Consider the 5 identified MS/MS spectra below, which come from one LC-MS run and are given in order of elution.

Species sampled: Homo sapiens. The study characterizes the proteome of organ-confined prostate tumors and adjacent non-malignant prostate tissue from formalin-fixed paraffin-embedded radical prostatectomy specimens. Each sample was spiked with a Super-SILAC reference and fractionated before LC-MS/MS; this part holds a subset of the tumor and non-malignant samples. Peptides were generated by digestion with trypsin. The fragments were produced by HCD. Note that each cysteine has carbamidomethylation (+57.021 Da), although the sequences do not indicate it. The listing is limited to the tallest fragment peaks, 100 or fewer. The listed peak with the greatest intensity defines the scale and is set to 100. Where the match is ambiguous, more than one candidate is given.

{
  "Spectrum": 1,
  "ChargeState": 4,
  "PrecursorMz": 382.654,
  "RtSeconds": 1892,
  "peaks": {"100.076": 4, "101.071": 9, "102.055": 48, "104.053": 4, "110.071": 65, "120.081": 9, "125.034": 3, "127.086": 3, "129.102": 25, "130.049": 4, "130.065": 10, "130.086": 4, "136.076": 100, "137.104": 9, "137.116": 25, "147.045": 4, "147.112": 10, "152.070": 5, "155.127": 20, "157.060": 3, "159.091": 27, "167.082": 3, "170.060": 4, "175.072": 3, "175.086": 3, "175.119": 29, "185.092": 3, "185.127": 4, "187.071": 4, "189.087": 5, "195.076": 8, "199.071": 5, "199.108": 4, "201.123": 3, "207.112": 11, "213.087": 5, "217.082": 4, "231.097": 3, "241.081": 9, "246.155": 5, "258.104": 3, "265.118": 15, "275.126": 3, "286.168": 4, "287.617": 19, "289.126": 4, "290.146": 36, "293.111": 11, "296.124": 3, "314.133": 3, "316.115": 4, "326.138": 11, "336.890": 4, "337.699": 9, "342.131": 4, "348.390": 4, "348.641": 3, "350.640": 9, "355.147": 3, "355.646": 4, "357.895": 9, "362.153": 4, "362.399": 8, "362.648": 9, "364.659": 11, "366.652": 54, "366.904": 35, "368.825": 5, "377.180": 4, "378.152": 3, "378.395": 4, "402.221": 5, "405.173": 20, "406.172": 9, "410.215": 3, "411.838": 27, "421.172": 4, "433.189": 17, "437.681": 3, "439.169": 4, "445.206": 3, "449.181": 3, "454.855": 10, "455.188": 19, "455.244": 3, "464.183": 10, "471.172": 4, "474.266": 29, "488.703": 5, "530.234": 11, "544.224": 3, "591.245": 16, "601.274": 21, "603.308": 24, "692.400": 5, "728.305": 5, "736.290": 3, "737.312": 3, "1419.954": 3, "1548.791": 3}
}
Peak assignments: y1 at 175.119 | y2 at 290.146 | y3 at 405.173 | y4 at 591.245 | y5 at 728.305 | y5(2+) at 364.659 | y6(2+) at 433.189 | y6(3+) at 289.126 | y4-NH3(2+) at 287.617 | y7-NH3(2+) at 488.703 | b2-CH4SO at 213.087 | b3-CH4SO at 342.131 | b4-CH4SO at 471.172 | b6-CH4SO at 736.290 | p-CH4SO(4+) at 366.652 | p-H2O(4+) at 378.152 | p-NH3(4+) at 378.395 | internal-HWD at 439.169 | Q immonium at 101.071 | E immonium at 102.055 | M immonium at 104.053 | H immonium at 110.071 | W immonium at 159.091 | p-CH4SO(4+) 13C at 366.904
Hits: {"M[Oxidation]EEEQHHWDDR": "99%"}
Calculated mass: 1526.5845 Da | Source protein: Zinc finger RNA-binding protein (ZFR, Q96KR1) | Protein's organism: Homo sapiens

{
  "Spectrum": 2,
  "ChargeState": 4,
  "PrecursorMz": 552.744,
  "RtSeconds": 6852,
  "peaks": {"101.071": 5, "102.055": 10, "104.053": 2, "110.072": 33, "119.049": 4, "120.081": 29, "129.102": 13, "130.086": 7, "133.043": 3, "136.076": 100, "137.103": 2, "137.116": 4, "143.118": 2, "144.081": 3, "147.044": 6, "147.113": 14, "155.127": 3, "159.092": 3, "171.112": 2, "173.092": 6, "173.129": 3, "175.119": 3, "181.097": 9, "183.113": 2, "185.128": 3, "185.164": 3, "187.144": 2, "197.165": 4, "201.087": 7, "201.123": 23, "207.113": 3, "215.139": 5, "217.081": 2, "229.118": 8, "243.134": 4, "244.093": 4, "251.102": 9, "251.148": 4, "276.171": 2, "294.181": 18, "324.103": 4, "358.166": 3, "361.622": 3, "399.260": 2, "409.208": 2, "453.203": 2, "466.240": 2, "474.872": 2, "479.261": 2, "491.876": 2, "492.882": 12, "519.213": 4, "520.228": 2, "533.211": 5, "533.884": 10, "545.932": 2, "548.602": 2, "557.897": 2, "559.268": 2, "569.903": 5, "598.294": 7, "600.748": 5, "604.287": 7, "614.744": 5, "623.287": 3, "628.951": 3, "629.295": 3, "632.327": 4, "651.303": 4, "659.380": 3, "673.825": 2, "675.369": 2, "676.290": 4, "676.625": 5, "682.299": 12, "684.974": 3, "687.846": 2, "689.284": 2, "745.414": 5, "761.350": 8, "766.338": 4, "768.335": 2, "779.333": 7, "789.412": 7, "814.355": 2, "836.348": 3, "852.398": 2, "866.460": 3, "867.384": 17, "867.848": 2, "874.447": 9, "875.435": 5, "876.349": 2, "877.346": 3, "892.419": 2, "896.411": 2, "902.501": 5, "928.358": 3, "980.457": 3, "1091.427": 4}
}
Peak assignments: y1 at 147.113 | y2 at 294.181 | y3 at 409.208 | y5 at 651.303 | y6 at 766.338 | y7 at 867.384 | y8 at 980.457 | y9(2+) at 559.268 | y15(3+) at 628.951 | y16(3+) at 682.299 | b2 at 324.103 | b8 at 1091.427 | b9(2+) at 614.744 | b12(2+) at 779.333 | b13(2+) at 836.348 | b13(3+) at 557.897 | y1-H2O at 129.102 | y1-NH3 at 130.086 | y2-H2O at 276.171 | internal-IT-CO at 187.144 | internal-LD-CO at 201.123 | internal-IT at 215.139 | internal-TN[Deamidated] at 217.081 | internal-LD at 229.118 | internal-QD at 244.093 | internal-HL at 251.148 | internal-HLLD at 479.261 | Q immonium at 101.071 | E immonium at 102.055 | H immonium at 110.072 | F immonium at 120.081 | C(cam) immonium at 133.043 | Y immonium at 136.076
Hits: {"YCCEHLLDHITN[Deamidated]NQDFK": "90%", "YCCEHLLDHITNN[Deamidated]QDFK": "10%"}
Calculated mass: 2206.9412 Da | Source protein: Protein phosphatase 1A (PPM1A, P35813) | Protein's organism: Homo sapiens

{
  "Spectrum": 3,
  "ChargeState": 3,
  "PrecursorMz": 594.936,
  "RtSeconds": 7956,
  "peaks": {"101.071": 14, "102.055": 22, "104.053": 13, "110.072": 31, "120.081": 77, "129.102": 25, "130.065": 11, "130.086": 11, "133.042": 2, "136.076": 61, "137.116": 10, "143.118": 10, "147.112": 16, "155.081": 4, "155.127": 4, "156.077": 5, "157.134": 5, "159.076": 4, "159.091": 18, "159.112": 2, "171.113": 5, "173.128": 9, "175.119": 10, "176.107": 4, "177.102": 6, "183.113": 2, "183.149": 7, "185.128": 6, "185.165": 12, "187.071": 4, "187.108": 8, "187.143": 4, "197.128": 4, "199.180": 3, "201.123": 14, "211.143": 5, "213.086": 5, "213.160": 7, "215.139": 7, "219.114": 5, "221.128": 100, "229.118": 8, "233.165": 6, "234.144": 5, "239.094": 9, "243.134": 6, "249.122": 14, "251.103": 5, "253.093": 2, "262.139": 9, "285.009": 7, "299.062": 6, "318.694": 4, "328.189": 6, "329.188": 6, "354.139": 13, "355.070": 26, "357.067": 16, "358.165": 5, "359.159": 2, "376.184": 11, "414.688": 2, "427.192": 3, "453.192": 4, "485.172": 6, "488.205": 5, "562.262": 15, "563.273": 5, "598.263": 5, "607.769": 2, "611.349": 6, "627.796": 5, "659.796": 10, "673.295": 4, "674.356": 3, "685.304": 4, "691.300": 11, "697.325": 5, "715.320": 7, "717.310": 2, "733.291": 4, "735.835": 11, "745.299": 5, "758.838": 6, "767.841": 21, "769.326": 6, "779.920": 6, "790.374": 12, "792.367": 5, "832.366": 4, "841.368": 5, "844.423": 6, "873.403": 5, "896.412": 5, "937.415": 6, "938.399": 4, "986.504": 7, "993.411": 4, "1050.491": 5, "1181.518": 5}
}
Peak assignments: y1 at 147.112 | y2 at 262.139 | y3 at 376.184 | y4 at 562.262 | y5 at 691.300 | y6 at 790.374 | y7 at 937.415 | y8 at 1050.491 | y9 at 1181.518 | y10(2+) at 659.796 | y11(2+) at 717.310 | y12(2+) at 767.841 | y13(2+) at 841.368 | b2 at 249.122 | b6 at 733.291 | b8 at 993.411 | y1-H2O at 129.102 | y1-NH3 at 130.086 | y3-H2O at 358.165 | y3-NH3 at 359.159 | y5-H2O at 673.295 | y7-CH4SO at 873.403 | y10-CH4SO(2+) at 627.796 | y12-CH4SO(2+) at 735.835 | y12-H2O(2+) at 758.838 | y13-H2O(2+) at 832.366 | b7-H2O(2+) at 414.688 | b8-H2O(2+) at 488.205 | a2 at 221.128 | internal-VE-CO at 201.123 | internal-VE at 229.118 | internal-DH at 253.093 | internal-TDH at 354.139 | E immonium at 102.055 | M immonium at 104.053 | H immonium at 110.072 | F immonium at 120.081 | W immonium at 159.091
Hits: {"TFTDHMLM[Oxidation]VEWNDK": "99%"}
Calculated mass: 1781.7753 Da | Source protein: Branched-chain-amino-acid aminotransferase, mitochondrial (BCAT2, O15382) | Protein's organism: Homo sapiens

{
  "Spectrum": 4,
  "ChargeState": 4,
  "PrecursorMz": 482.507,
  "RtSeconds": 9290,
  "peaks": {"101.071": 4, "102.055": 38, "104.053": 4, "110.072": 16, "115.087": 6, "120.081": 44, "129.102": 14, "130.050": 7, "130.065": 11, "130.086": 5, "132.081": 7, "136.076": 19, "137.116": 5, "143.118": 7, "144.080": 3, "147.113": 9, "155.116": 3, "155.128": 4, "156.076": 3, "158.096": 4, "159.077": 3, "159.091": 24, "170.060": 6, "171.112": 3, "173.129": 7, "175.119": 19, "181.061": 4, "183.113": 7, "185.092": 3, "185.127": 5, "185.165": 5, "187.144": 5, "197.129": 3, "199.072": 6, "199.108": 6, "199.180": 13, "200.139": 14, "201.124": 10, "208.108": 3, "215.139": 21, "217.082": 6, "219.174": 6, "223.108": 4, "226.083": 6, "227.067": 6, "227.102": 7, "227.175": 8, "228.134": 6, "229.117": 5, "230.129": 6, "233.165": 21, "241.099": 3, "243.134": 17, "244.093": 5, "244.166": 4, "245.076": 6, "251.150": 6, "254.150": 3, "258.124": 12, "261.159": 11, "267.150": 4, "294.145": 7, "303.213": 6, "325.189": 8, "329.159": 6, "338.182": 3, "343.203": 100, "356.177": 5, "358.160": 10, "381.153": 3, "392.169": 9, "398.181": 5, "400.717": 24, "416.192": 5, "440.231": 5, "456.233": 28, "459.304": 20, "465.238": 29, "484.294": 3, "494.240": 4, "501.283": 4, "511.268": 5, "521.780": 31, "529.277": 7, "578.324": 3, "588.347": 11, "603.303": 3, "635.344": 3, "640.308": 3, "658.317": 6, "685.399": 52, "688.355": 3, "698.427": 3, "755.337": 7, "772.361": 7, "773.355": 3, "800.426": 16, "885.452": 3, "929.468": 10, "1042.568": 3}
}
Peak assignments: y1 at 175.119 | y2 at 303.213 | y4 at 459.304 | y5 at 588.347 | y6 at 685.399 | y6(2+) at 343.203 | y7 at 800.426 | y7(2+) at 400.717 | y8 at 929.468 | y8(2+) at 465.238 | y9(2+) at 521.780 | y10(2+) at 578.324 | y11(2+) at 635.344 | b2 at 258.124 | b3 at 329.159 | b4 at 416.192 | b5 at 529.277 | b6 at 658.317 | b7 at 772.361 | b8 at 885.452 | y8-H2O(2+) at 456.233 | b4-H2O at 398.181 | b5-H2O at 511.268 | b6-H2O at 640.308 | b7-NH3 at 755.337 | a2 at 230.129 | a5 at 501.283 | internal-AS at 159.077 | internal-SL-CO at 173.129 | internal-SL-H2O at 183.113 | internal-PE-CO at 199.108 | internal-LL-CO at 199.180 | internal-NL-CO at 200.139 | internal-SL at 201.124 | internal-LE-CO at 215.139 | internal-ED-CO at 217.082 | internal-EN-H2O at 226.083 | internal-ED-H2O at 227.067 | internal-PE at 227.102 | internal-LL at 227.175 | internal-NL at 228.134 | internal-LE at 243.134 | internal-EN at 244.093 | internal-ED at 245.076 | internal-LED at 358.160 | E immonium at 102.055 | W immonium at 159.091
Hits: {"WAASLENLLEDPEGVKR": "99%"}
Calculated mass: 1925.9847 Da | Source protein: Regulator of G-protein signaling 10 (RGS10, O43665) | Protein's organism: Homo sapiens

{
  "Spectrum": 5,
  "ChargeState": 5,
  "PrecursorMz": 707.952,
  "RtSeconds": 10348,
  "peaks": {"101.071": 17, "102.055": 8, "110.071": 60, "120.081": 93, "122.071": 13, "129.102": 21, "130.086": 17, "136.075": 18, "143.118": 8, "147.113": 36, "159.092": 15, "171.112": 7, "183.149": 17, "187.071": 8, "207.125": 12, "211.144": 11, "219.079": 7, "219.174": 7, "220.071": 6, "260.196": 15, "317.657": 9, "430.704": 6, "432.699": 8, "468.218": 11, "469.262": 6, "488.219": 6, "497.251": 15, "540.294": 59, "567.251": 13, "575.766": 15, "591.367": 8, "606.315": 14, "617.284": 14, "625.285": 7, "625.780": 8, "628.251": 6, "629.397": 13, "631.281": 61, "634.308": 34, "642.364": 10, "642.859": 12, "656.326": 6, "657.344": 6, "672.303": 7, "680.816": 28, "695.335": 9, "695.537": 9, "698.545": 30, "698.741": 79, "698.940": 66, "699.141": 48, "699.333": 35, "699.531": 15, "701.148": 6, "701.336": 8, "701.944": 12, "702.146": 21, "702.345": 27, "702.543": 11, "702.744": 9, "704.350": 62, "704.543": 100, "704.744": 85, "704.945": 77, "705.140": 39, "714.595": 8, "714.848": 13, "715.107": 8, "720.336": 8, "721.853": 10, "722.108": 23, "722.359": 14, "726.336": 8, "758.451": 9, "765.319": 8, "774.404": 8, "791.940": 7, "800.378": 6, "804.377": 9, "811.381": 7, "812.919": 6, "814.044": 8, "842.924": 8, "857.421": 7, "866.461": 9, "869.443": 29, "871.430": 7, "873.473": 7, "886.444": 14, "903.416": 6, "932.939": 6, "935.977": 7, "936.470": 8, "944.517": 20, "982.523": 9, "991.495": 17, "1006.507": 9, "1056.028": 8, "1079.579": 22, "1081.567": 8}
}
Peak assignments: y1 at 147.113 | y2 at 260.196 | y7 at 869.443 | y8 at 982.523 | y9 at 1079.579 | y9(2+) at 540.294 | y11(2+) at 657.344 | y13(2+) at 774.404 | y14(2+) at 842.924 | y15(2+) at 886.444 | y16(2+) at 935.977 | y1-H2O at 129.102 | y1-NH3 at 130.086 | y17-NH3(2+) at 991.495 | p-H2O(5+) at 704.350 | p-NH3(5+) at 704.543 | Q immonium at 101.071 | E immonium at 102.055 | H immonium at 110.071 | F immonium at 120.081 | Y immonium at 136.075 | p-NH3(5+) 13C at 704.744 | p-NH3(5+) 13C2 at 704.945 | p-NH3(5+) 13C3 at 705.140 | y16(2+) 13C at 936.470
Hits: {"[Acetyl]-HSLFHPEDTGQVFQVSHSFPHPLYDMSLLK": "90%"}
Calculated mass: 3534.7031 Da | Source protein: Prostate-specific antigen (KLK3, P07288) | Protein's organism: Homo sapiens